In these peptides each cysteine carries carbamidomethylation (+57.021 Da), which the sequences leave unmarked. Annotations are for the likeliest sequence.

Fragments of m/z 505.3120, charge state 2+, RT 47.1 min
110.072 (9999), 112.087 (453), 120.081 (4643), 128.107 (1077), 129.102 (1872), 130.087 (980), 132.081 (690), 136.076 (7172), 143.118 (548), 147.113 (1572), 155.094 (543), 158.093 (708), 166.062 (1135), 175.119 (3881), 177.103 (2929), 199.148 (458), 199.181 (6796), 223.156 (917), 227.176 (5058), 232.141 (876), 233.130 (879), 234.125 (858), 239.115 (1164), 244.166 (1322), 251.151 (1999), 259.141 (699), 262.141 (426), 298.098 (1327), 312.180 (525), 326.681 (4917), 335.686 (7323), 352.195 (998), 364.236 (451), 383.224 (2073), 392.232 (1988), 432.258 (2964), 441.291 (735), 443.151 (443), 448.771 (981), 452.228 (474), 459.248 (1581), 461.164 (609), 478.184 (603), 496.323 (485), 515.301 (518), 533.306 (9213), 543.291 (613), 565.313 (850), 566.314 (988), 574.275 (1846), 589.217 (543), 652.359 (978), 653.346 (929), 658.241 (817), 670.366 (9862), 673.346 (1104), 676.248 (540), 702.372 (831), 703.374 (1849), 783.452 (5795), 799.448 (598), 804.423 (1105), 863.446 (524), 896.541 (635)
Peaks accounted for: 175.119 is y1 +R, 432.258 is y4 +GVT, 533.306 is y5 +T, 670.366 is y6 +H, 335.686 is y6^2+, 783.452 is y7 +I, 392.232 is y7^2+, 896.541 is y8 +L, 448.771 is y8^2+, 227.176 is b2 +LL, 158.093 is y1-17, 259.141 is y2-17, 515.301 is y5-18, 652.359 is y6-18, 326.681 is y6-18^2+, 383.224 is y7-18^2+, 199.181 is a2, 223.156 is int. IH-28, 239.115 is int. HT, 251.151 is int. IH, 364.236 is int. LIH, 110.072 is H immonium, 112.087 is R-17 immonium
Assignment: LLIHTGVTR, probability 99%
PTMs: none
Calculated mass: 1008.6080 Da
Mass error: +1.4 ppm
Share of listed intensity explained: 62%
Bonds covered: 6 of 8
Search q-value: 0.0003
From protein: Rab GDP dissociation inhibitor (101738804, A0A8R2ANU0)
Species: Bombyx mori
Observed mass: 1008.609 Da
Residues whose order the peaks leave open: G6-T8
Likely also present: HCYQSYVDFHR (3+), giving 298.098 is b2, 312.180 is y2, 459.248 is y3, 461.164 is b3, 574.275 is y4, 589.217 is b4, 673.346 is y5

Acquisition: The sample originates from Bombyx mori. Sample conditions: material: whole animal; time: pupa, day 3 post-pupation; stage: pupa. Digestion: trypsin. MS/MS on Orbitrap Exploris 480, fragmentation by HCD.